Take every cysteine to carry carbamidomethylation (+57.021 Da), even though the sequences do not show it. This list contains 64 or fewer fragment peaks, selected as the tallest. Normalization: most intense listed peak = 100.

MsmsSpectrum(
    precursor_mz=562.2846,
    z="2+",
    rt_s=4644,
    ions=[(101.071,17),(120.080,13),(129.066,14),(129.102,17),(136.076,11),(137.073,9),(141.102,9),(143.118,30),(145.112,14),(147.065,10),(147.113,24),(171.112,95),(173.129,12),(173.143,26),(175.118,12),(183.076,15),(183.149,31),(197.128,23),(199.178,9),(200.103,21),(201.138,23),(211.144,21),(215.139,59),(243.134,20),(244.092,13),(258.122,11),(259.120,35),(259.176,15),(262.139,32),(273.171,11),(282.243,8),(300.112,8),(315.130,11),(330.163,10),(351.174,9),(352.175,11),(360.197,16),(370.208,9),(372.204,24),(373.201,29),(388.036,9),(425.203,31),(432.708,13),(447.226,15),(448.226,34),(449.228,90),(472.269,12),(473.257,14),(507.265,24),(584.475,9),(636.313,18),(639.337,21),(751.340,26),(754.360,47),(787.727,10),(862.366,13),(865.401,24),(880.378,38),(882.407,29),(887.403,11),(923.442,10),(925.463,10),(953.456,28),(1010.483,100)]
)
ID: LGAQDTLYDK
Confidence: 99%
Explained intensity: 37%
Cleavages seen: 7 of 9
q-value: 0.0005
Measured neutral mass: 1122.555 Da
Termini: one end was not made by the enzyme
Order not fixed by the main ion series: A3-Q4, T6-L7
Explained peaks: 101.07 = imm. Q; 129.10 = y1-H2O; 136.08 = imm. Y; 143.12 = a2; 147.11 = y1; 171.11 = b2; 262.14 = y2; 315.13 = AQD internal; 330.16 = DTL internal; 370.21 = b4; 425.20 = y3; 432.71 = y7-H2O^2; 639.34 = y5; 754.36 = y6; 865.40 = y7-NH3; 953.46 = y8; 1010.48 = y9

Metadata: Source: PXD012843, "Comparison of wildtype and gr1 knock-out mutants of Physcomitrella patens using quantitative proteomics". The sample comes from Physcomitrium patens. Sample conditions: material: protonema; treatment: high light; time: 1 h; mixed genotypes: wild type background (plastid roGFP2 sensor line) and gr1 knockout. The enzyme used for digestion was trypsin. Instrument used: Q Exactive. Fragmentation used: HCD.